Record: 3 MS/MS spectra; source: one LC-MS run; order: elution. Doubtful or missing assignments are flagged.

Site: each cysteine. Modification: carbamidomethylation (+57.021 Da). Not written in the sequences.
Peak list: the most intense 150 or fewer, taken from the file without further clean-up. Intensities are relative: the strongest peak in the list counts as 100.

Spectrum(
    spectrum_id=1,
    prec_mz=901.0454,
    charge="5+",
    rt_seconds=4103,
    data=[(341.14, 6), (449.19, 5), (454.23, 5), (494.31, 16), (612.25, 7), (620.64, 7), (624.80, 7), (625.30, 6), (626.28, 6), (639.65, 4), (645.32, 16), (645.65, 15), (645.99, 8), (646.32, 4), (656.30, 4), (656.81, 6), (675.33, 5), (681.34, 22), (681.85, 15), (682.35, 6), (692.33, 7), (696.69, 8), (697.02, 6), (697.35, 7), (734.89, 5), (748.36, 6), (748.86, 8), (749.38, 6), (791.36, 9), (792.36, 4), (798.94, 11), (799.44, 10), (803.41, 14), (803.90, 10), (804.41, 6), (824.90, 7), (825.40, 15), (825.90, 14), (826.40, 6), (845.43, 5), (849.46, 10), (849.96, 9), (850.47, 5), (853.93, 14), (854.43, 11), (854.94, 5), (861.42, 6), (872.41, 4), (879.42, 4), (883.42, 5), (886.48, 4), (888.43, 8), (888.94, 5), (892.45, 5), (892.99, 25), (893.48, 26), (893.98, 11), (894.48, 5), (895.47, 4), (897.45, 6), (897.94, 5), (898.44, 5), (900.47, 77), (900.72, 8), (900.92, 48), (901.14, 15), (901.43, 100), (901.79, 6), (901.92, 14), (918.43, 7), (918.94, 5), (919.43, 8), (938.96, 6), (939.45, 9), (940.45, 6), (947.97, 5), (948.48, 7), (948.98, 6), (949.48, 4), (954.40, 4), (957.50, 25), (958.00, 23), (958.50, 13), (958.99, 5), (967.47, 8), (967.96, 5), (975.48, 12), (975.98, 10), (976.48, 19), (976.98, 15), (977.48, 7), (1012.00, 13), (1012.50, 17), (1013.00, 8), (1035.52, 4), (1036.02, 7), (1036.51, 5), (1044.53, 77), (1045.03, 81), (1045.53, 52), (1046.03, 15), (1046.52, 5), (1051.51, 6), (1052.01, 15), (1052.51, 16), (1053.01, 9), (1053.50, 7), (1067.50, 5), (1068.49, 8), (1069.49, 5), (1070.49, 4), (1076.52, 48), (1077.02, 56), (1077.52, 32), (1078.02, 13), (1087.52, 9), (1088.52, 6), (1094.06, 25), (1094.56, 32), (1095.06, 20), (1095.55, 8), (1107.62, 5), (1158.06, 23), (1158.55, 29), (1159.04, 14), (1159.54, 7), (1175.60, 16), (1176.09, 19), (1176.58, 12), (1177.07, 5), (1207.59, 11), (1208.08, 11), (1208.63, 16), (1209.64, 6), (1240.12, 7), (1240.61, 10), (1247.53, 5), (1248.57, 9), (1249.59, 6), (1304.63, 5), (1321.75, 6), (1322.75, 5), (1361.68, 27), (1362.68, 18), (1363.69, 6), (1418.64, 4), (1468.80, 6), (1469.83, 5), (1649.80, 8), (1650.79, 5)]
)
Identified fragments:
mz,ion
494.31,y4
1107.62,y9
1321.75,y11
1468.80,y12
798.94,y14++
849.46,y15++
892.99,y16++
1044.53,y18++
696.69,y18+++
1094.06,y19++
1175.60,y20++
1240.12,y21++
624.80,b11++
1361.68,b12
681.34,b12++
803.41,b14++
853.93,b15++
897.45,b16++
947.97,b17++
976.48,b18++
1012.00,b19++
1076.52,b20++
1158.06,b21++
1207.59,b22++
1035.52,y18-H2O++
1036.02,y18-NH3++
888.43,b16-H2O++
938.96,b17-H2O++
939.45,b17-NH3++
967.47,b18-H2O++
341.14,internal NPE
625.30,b11++ iso1
681.85,b12++ iso1
682.35,b12++ iso2
697.02,y18+++ iso1
697.35,y18+++ iso2
799.44,y14++ iso1
803.90,b14++ iso1
804.41,b14++ iso2
849.96,y15++ iso1
850.47,y15++ iso2
854.43,b15++ iso1
854.94,b15++ iso2
888.94,b16-H2O++ iso1
948.48,b17++ iso1
948.98,b17++ iso2
967.96,b18-H2O++ iso1
976.98,b18++ iso1
977.48,b18++ iso2
1012.50,b19++ iso1
1013.00,b19++ iso2
1045.03,y18++ iso1
1045.53,y18++ iso2
1046.03,y18++ iso3
1077.02,b20++ iso1
1077.52,b20++ iso2
1078.02,b20++ iso3
1094.56,y19++ iso1
1095.06,y19++ iso2
1095.55,y19++ iso3
1176.09,y20++ iso1
1176.58,y20++ iso2
1322.75,y11 iso1
1362.68,b12 iso1
1363.69,b12 iso2
Top hit: VPTSHTRNPEEIPFTSTGAEYVCE(me)STGAFLTEEKVQPHLK [0.75]; alternatively VPTSHTRNPEEIPFTSTGAEYVCESTGAFLTEEK(me)VQPHLK [0.10]
Source protein: Glyceraldehyde-3-phosphate dehydrogenase (GAP, D7FSU9)
Species: Ectocarpus siliculosus

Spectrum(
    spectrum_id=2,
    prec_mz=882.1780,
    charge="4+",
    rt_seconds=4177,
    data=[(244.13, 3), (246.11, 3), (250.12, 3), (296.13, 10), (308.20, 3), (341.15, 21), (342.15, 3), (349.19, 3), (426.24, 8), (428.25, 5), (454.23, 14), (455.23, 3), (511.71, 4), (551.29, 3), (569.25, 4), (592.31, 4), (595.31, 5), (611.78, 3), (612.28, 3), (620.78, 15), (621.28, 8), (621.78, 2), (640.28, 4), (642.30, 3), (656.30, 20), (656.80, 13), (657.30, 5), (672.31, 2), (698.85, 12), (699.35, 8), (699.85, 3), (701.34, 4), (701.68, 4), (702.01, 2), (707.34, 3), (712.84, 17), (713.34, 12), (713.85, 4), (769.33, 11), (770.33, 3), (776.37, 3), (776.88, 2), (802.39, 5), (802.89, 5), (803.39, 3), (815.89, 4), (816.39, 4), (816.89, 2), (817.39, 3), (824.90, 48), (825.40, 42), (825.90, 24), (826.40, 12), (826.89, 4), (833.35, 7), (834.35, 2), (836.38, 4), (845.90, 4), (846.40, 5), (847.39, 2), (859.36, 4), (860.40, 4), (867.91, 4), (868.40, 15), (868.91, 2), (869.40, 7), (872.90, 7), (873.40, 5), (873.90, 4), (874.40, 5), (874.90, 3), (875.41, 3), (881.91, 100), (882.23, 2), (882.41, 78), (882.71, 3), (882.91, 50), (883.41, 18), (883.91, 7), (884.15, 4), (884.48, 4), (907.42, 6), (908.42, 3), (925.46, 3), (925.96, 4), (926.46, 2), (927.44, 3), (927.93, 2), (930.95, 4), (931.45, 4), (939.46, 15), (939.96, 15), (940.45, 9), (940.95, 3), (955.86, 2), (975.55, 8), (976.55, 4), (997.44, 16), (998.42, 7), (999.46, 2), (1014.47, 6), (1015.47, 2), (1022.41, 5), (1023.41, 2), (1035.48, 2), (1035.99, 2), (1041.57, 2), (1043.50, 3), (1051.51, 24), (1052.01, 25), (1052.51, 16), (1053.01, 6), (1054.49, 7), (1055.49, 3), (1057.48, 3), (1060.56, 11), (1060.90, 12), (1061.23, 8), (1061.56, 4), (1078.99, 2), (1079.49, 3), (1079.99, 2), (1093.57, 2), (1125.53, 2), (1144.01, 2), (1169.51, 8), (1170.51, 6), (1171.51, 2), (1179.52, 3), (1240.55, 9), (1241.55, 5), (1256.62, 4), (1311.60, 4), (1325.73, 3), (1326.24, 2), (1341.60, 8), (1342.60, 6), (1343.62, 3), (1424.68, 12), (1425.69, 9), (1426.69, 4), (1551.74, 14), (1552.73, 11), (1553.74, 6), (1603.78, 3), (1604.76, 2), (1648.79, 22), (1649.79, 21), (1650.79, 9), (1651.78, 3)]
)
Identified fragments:
mz,ion
907.42,y7
1125.53,y9
1311.60,y11
656.30,y11++
569.25,b5
1054.49,b9
1169.51,b10
1240.55,b11
620.78,b11++
847.39,b15++
611.78,b11-H2O++
1551.74,b28-H2O++
612.28,b11-H2O++ iso1
621.28,b11++ iso1
621.78,b11++ iso2
656.80,y11++ iso1
657.30,y11++ iso2
908.42,y7 iso1
1055.49,b9 iso1
1170.51,b10 iso1
1171.51,b10 iso2
1241.55,b11 iso1
Top hit: SHCIAEVEKDAIPENLPPLTADFAEDK(me)DVCK [0.80]; alternatively SHCIAEVEKDAIPENLPPLTADFAEDKDVCK(me) [0.05]
Source protein: Albumin (ALB, P02769)
Species: Bos taurus

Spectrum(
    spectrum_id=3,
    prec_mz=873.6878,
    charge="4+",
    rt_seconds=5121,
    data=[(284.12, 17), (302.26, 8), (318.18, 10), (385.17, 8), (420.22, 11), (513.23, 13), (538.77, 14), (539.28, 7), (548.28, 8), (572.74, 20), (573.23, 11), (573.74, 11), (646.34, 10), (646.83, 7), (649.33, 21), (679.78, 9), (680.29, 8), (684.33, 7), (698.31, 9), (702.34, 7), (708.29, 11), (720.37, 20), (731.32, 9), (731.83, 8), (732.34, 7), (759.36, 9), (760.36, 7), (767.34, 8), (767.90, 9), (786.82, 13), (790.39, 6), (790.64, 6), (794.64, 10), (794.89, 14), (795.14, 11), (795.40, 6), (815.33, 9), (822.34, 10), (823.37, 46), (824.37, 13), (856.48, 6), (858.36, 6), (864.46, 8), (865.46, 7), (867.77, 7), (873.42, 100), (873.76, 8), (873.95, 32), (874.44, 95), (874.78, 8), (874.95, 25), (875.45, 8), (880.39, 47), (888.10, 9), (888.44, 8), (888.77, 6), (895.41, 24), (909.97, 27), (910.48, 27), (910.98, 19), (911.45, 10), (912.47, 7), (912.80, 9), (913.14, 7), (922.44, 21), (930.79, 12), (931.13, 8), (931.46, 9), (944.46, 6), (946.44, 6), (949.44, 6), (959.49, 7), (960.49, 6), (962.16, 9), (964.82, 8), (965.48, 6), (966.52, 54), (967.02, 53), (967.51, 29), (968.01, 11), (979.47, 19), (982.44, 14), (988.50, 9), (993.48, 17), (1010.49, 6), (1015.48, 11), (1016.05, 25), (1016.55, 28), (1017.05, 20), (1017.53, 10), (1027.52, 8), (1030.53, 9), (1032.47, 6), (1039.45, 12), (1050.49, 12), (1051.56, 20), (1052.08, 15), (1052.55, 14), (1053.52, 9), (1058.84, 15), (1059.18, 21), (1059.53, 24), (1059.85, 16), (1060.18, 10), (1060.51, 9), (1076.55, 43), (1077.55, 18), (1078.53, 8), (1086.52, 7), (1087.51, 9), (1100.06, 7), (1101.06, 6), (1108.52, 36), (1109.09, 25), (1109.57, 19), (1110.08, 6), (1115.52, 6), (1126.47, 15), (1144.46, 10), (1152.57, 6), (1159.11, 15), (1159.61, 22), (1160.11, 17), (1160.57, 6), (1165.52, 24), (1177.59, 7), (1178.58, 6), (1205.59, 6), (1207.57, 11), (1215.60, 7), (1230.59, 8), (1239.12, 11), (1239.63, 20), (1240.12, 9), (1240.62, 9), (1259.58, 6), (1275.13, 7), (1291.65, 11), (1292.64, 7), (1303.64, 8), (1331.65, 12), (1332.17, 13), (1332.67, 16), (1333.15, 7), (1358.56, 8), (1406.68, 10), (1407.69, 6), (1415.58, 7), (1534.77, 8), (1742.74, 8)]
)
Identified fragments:
mz,ion
864.46,y7
979.47,y8
1076.55,y9
538.77,y9++
1291.65,y11
646.34,y11++
1406.68,y12
1534.77,y13
767.90,y13++
909.97,y16++
966.52,y17++
1016.05,y18++
1051.56,y19++
1159.11,y21++
1239.12,y22++
1331.65,y25++
888.10,y25+++
930.79,y27+++
1058.84,y31+++
318.18,b3
702.34,b7
759.36,b8
944.46,b11
1015.48,b12
1100.06,y20-NH3++
1230.59,y22-NH3++
684.33,b7-H2O
284.12,internal PDA
385.17,internal PDAT
513.23,internal PDATGA
539.28,y9++ iso1
646.83,y11++ iso1
760.36,b8 iso1
865.46,y7 iso1
888.44,y25+++ iso1
888.77,y25+++ iso2
910.48,y16++ iso1
910.98,y16++ iso2
931.13,y27+++ iso1
967.02,y17++ iso1
967.51,y17++ iso2
968.01,y17++ iso3
1016.55,y18++ iso1
1017.05,y18++ iso2
1059.18,y31+++ iso1
1077.55,y9 iso1
1159.61,y21++ iso1
1160.11,y21++ iso2
1407.69,y12 iso1
Top hit: FGLPDATGAGGACTNAVLANVKDSKPDSWMSLLK [0.90]
Explained intensity: 36%
Source protein: Metacaspase (Esi_0024_0077, D8LJ59)
Species: Ectocarpus siliculosus
Order not fixed by the main ion series: F1-L3, P4-T7, T14-N15, A19-V21, S24-K25, S28-K34

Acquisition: Organism of origin: Ectocarpus siliculosus. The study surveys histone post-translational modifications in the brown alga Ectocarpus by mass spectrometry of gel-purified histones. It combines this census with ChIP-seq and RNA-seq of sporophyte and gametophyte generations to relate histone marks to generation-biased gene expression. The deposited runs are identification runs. Experimental condition: strain: Ec32; material: histones from isolated nuclei; extract: acid-extracted histones, SDS-PAGE gel band, protease digest. Enzyme used for proteolysis: trypsin. How were the spectra acquired? On Q Exactive HF-X, using HCD.